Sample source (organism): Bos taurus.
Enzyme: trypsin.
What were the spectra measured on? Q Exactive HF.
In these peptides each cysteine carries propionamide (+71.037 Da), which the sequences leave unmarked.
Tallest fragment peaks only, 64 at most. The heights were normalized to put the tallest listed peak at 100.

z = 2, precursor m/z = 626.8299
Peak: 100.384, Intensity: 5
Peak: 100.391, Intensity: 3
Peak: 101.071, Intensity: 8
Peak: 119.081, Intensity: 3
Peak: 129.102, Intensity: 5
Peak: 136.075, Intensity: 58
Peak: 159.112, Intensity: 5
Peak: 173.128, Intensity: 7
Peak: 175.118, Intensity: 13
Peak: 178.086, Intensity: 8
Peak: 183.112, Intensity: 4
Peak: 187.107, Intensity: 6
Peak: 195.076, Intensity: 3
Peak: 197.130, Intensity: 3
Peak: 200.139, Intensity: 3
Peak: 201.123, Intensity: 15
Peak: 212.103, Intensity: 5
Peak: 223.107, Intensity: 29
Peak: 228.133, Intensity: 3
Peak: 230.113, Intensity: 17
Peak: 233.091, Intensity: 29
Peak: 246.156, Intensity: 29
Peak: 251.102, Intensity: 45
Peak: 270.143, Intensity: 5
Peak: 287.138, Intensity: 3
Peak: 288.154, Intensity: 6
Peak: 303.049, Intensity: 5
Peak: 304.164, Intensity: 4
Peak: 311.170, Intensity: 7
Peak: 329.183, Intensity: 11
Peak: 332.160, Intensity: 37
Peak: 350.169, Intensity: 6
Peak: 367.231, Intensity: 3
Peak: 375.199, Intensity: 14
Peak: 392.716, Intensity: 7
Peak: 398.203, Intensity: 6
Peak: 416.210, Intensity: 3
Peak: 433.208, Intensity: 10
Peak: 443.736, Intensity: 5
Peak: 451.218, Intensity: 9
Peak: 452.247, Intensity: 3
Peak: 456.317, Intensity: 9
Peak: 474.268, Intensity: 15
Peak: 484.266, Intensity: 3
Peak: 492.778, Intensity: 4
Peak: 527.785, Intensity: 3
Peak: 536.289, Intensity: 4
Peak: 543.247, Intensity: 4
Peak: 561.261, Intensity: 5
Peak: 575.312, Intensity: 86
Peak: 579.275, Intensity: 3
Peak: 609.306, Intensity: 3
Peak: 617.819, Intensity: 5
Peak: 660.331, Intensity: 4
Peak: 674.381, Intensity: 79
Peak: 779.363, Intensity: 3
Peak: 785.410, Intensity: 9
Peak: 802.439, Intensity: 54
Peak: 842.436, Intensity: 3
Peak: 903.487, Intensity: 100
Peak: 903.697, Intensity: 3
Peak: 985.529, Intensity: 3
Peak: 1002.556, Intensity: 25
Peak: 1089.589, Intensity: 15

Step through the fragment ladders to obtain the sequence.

Converting the precursor at m/z 626.8299 (2+) to neutral mass gives 1251.645 Da.

Here is the y series, read from the C-terminus and starting from water plus a proton (19.018):
y1 175.118: +156.100 = R
y2 246.156: +71.038 = A
y3 375.199: +129.043 = E
y4 474.268: +99.069 = V
y5 575.312: +101.044 = T
y6 674.381: +99.069 = V
y7 802.439: +128.058 = Q
y8 903.487: +101.048 = T
y9 1002.556: +99.069 = V
y10 1089.589: +87.033 = S
From the last y ion up to MH+: 163.06 = Y

b-ion ladder, read starting at the N-terminus, from a single proton (1.007):
b2 251.102: +250.095 = a gap that fits S + Y (order open)
b3 350.169: +99.067 = V
b4 451.218: +101.049 = T
b5 579.275: +128.057 = Q

Matched peptide: YSVTQVTVEAR. Calculated mass: 1251.646 Da.

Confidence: 99%
What each peak is: 101.071 = imm Q, 136.075 = imm Y, 159.112 = int SV-CO, 173.128 = int VT-CO, 175.118 = y(1), 183.112 = int VT-H2O, 187.107 = int SV, 200.139 = int QV-CO, 201.123 = int VT, 212.103 = int TQ-H2O, 223.107 = a(2), 228.133 = int QV, 230.113 = int TQ, 233.091 = b(2)-H2O, 246.156 = y(2), 251.102 = b(2), 270.143 = int SVT-H2O, 288.154 = int SVT, 329.183 = y(6)-NH3++, 332.160 = b(3)-H2O, 350.169 = b(3), 375.199 = y(3), 392.716 = y(7)-H2O++, 416.210 = int SVTQ, 433.208 = b(4)-H2O, 443.736 = y(8)-NH3++, 451.218 = b(4), 452.247 = y(8)++, 474.268 = y(4), 492.778 = y(9)-H2O++, 536.289 = y(10)-H2O++, 561.261 = b(5)-H2O, 575.312 = y(5), 579.275 = b(5), 617.819 = p-H2O++, 660.331 = b(6)-H2O, 674.381 = y(6), 785.410 = y(7)-NH3, 802.439 = y(7), 903.487 = y(8), 985.529 = y(9)-NH3, 1002.556 = y(9), 1089.589 = y(10)